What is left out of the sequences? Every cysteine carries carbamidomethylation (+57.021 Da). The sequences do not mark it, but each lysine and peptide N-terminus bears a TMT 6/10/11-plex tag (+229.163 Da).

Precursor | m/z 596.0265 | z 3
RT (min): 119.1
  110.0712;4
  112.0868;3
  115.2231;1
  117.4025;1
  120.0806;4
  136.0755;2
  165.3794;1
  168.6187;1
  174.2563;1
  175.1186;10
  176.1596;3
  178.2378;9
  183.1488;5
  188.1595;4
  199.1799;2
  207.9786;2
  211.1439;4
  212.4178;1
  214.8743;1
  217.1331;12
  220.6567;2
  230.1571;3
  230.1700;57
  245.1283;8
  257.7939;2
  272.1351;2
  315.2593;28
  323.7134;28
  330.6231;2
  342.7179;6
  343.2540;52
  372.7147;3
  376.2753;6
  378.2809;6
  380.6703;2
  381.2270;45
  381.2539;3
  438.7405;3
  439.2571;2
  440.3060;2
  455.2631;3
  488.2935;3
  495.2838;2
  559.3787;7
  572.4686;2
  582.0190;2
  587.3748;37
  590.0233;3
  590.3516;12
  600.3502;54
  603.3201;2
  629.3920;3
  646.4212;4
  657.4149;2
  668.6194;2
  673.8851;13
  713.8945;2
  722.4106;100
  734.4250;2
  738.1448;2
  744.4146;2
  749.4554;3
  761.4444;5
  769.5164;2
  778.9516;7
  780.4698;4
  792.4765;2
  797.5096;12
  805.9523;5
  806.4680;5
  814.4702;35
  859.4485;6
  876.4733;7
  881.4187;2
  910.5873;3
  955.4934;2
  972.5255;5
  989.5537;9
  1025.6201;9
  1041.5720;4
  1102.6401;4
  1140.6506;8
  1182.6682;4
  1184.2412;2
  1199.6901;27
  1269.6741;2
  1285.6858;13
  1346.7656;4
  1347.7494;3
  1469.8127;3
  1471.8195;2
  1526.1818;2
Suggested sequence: LPFPIIDDKNR (confident, 99%)
Formula: C77[13C]8H138N18[15N]2O21
Monoisotopic mass: 1785.0554 Da
Bond coverage: 10 of 10
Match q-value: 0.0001
Species: Felis catus
Observed mass: 1785.058 Da
Order taken from the database: none
Peak labels: 112.0868 -> immonium R-NH3, 120.0806 -> immonium F, 175.1186 -> y1, 183.1488 -> internal-PI-CO, 211.1439 -> internal-PI, 217.1331 -> internal-PF-CO, 230.1700 -> cleaved tag, 245.1283 -> internal-PF, 272.1351 -> y2-NH3, 315.2593 -> a1, 323.7134 -> y3++, 343.2540 -> b1, 372.7147 -> y4-NH3++, 381.2270 -> y4++, 438.7405 -> y5++, 439.2571 -> internal-PIID, 440.3060 -> b2, 455.2631 -> internal-PFPI, 495.2838 -> y6++, 559.3787 -> a3, 587.3748 -> b3, 590.0233 -> prec-H2O+++, 590.3516 -> prec-NH3+++, 600.3502 -> y8++, 629.3920 -> y3-NH3, 646.4212 -> y3, 673.8851 -> y9++, 713.8945 -> y10-NH3++, 722.4106 -> y10++, 744.4146 -> y4-NH3, 749.4554 -> b9++, 761.4444 -> y4, 769.5164 -> a5, 797.5096 -> b5, 859.4485 -> y5-NH3, 876.4733 -> y5, 910.5873 -> b6, 972.5255 -> y6-NH3, 989.5537 -> y6, 1025.6201 -> b7, 1102.6401 -> y7, 1140.6506 -> b8, 1182.6682 -> y8-NH3, 1199.6901 -> y8, 1346.7656 -> y9

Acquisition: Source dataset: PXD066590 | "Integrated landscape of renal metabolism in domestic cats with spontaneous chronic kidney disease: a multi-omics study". Taxonomy: Felis catus. Experimental condition: material: kidney medulla. The proteins had been digested by trypsin. Run on Orbitrap Fusion Lumos.